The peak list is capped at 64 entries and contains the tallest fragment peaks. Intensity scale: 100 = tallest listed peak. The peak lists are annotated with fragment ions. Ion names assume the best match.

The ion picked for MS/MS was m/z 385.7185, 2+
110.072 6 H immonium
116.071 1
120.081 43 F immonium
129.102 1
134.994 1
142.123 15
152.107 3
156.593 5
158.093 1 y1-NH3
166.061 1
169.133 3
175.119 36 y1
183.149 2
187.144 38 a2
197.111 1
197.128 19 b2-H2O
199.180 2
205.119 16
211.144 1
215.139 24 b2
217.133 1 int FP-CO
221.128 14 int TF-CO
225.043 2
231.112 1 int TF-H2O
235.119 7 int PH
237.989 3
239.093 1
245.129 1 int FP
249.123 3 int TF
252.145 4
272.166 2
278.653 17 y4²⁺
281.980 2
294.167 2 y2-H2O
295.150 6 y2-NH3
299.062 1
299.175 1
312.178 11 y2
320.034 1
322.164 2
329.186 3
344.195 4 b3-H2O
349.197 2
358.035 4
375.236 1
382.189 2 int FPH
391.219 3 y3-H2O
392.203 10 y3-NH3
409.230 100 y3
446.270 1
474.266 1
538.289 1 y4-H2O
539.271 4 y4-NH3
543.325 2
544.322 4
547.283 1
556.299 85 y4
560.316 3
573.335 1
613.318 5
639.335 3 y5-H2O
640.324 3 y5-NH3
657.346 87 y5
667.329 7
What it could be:
1. ITFPHR	almost certain, 99%
PTMs: none; Share of listed intensity explained: 83%; Bonds covered: 5 of 5; From protein: U3 small nucleolar RNA-associated protein 4 homolog (UTP4, Q969X6); Residues the ladder does not order: none

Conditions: Sample: Homo sapiens. Proteolysis: trypsin. Method used for fragmentation: HCD.